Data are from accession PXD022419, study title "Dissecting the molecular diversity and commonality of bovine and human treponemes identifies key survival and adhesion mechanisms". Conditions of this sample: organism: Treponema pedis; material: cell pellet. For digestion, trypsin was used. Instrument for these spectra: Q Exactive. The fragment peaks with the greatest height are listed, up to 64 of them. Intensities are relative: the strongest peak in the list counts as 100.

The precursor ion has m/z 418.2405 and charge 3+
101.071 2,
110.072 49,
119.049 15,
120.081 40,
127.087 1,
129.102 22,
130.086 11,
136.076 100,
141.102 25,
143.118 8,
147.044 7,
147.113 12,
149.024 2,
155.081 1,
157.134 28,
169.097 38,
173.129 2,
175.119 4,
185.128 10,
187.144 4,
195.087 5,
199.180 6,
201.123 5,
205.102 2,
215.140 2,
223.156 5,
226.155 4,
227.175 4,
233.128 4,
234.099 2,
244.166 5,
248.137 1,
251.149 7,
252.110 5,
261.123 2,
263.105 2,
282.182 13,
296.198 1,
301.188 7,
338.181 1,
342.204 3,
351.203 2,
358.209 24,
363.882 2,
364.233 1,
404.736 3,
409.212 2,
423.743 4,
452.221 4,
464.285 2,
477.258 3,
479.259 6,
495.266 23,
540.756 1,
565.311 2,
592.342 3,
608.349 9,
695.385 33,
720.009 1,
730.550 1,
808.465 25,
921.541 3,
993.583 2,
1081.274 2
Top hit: YPAILSIHGGPK
Posterior probability: 99%
Other possibilities: nothing close
Formula: C59H93N15O15
Theoretical neutral mass: 1251.6976 Da
Precursor mass error: +1.7 ppm
Intensity explained: 79%
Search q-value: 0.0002
Protein: Peptidase S9 prolyl oligopeptidase (TPE_0725, S6A342)
Observed mass: 1251.700 Da
Annotation: 147.113 (y1); 244.166 (y2); 301.188 (y3); 358.209 (y4); 495.266 (y5); 248.137 (y5 2+); 608.349 (y6); 695.385 (y7); 808.465 (y8); 404.736 (y8 2+); 921.541 (y9); 363.882 (y11 3+); 261.123 (b2); 129.102 (y1-H2O); 130.086 (y1-NH3); 226.155 (y2-H2O); 233.128 (a2); 127.087 (int. GP-CO); 141.102 (int. PA-CO); 155.081 (int. GP); 157.134 (int. AI-CO); 169.097 (int. PA); 173.129 (int. LS-CO); 185.128 (int. AI); 195.087 (int. HG); 199.180 (int. IL-CO); 201.123 (int. LS); 223.156 (int. IH-CO); 227.175 (int. IL); 251.149 (int. IH); 252.110 (int. HGG); 282.182 (int. PAI); 338.181 (int. SIH); 110.072 (Imm-H); 136.076 (Imm-Y)